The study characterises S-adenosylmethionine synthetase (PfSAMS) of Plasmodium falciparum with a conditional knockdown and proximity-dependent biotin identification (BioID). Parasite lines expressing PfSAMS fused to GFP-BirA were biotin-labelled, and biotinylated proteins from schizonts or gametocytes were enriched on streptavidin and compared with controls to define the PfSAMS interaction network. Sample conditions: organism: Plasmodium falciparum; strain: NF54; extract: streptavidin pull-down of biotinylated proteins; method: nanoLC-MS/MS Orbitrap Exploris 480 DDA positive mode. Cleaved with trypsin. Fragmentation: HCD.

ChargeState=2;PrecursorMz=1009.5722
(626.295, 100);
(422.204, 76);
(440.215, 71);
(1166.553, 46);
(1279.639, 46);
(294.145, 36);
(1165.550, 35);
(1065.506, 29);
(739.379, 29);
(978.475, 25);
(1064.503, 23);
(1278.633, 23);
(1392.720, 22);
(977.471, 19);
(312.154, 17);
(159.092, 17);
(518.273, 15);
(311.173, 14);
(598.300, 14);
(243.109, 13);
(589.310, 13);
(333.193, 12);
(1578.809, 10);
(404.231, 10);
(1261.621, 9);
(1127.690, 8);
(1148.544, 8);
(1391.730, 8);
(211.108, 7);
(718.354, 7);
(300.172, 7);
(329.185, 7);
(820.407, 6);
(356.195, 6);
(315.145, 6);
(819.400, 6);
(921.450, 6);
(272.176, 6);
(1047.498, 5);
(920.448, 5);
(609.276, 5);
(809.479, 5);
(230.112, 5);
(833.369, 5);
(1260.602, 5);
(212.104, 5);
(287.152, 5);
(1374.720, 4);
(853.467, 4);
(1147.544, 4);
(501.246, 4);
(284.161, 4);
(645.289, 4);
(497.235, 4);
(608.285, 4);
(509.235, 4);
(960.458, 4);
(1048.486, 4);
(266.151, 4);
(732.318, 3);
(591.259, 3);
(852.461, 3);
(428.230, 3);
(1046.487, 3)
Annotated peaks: y10 1127.69 | b2 243.11 | b3 356.20 | b4-H2O 501.25
Candidates:
  NQIYTTAVPLIVAINPYK [0.45]